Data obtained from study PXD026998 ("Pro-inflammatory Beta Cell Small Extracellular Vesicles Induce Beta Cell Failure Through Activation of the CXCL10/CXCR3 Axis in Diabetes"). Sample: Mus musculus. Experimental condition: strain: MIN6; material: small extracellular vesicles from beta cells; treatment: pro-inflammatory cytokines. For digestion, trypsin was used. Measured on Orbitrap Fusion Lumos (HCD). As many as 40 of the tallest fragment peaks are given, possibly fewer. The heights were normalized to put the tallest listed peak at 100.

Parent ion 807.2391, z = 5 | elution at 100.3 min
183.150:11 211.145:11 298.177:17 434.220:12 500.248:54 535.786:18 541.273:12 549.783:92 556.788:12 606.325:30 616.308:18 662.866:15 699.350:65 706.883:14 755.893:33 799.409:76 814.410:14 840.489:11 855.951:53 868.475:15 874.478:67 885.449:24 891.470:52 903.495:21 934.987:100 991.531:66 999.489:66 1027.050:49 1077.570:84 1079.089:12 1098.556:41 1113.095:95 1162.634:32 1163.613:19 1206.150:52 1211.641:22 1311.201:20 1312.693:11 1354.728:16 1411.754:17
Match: VRSGESPTANVLLSPLSVATALSALSLGAEQRTESNIHR
P(correct): 99%
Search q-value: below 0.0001; Taxon: Bos taurus; Observed mass: 4031.159 Da
Annotated peaks:
* 183.150 = int. PL-CO
* 211.145 = int. PL
* 298.177 = int. LSP
* 434.220 = b9-H2O 2+
* 500.248 = b10 2+
* 541.273 = b11-NH3 2+
* 549.783 = b11 2+
* 606.325 = b12 2+
* 616.308 = b6
* 662.866 = b13 2+
* 699.350 = y12 2+
* 755.893 = y13 2+
* 799.409 = y14 2+
* 814.410 = b8
* 855.951 = y15 2+
* 874.478 = y25 3+
* 885.449 = b9
* 891.470 = y16 2+
* 934.987 = y17 2+
* 991.531 = y18 2+
* 999.489 = b10
* 1027.050 = y19 2+
* 1077.570 = y20 2+
* 1098.556 = b11
* 1113.095 = y21 2+
* 1162.634 = y22 2+
* 1206.150 = y23 2+
* 1211.641 = b12
* 1311.201 = y25 2+
* 1354.728 = y26 2+
* 1411.754 = b14